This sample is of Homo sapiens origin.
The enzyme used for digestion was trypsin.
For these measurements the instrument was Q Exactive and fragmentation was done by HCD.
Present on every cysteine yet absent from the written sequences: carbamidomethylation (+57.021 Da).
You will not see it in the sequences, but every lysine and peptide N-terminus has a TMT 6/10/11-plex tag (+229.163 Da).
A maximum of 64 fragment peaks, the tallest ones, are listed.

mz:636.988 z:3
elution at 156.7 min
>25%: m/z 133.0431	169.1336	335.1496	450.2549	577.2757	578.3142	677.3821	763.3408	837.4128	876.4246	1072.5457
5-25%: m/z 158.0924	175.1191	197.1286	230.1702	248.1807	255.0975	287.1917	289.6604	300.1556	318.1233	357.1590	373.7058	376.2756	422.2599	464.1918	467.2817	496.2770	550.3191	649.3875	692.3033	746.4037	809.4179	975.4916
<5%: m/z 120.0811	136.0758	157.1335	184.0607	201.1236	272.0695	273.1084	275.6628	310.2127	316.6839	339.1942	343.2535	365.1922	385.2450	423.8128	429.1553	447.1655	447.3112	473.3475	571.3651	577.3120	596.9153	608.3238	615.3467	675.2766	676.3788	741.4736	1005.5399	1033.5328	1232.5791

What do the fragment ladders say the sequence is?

Precursor m/z = 636.988, charge = 3+, neutral mass = 1907.942 Da.

From a start of water plus a proton (19.018), the y ions read from the C-terminal end:
y1 175.1191: +156.1013 = R
y2 335.1496: +160.0305 = C(+57.02)
y3 464.1918: +129.0422 = E
y4 577.2757: +113.0839 = L/I
y5 692.3033: +115.0276 = D
y6 763.3408: +71.0375 = A
y7 876.4246: +113.0838 = L/I
y8 975.4916: +99.0670 = V
y9 1072.5457: +97.0541 = P
y10 1232.5791: +160.0334 = C(+57.02)
The whole peptide (MH+) lies 676.37 above the last y ion, matching residues not identified by this step

For the b series, read from the N-terminus and start from a proton (1.007):
b1 287.1917: +286.1844 = G with the terminal +229.16
b2 450.2549: +163.0632 = Y
b3 578.3142: +128.0593 = Q
b4 677.3821: +99.0679 = V
b5 837.4128: +160.0307 = C(+57.02)
b7 1033.5328: +196.1200 = possibly P + V (order not shown)

Result: GYQVCPVLADIECR, 1907.944 Da (calculated). The steps do not tell L from I, so the letters chosen there are not shown by the ladders.

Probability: 99%
Annotation:
| m/z | ion |
|---|---|
| 133.0431 | C(cam) immonium |
| 136.0758 | Y immonium |
| 158.0924 | y1-NH3 |
| 169.1336 | internal PV-CO |
| 175.1191 | y1 |
| 197.1286 | internal PV |
| 230.1702 | cleaved tag |
| 287.1917 | b1 |
| 300.1556 | internal LAD |
| 310.2127 | internal PVL |
| 318.1233 | y2-NH3 |
| 335.1496 | y2 |
| 357.1590 | internal VCP |
| 422.2599 | a2 |
| 447.1655 | y3-NH3 |
| 450.2549 | b2 |
| 464.1918 | y3 |
| 496.2770 | internal PVLAD |
| 550.3191 | a3 |
| 577.2757 | y4 |
| 578.3142 | b3 |
| 649.3875 | a4 |
| 675.2766 | y5-NH3 |
| 677.3821 | b4 |
| 692.3033 | y5 |
| 763.3408 | y6 |
| 809.4179 | a5 |
| 837.4128 | b5 |
| 876.4246 | y7 |
| 975.4916 | y8 |
| 1005.5399 | a7 |
| 1033.5328 | b7 |
| 1072.5457 | y9 |
| 1232.5791 | y10 |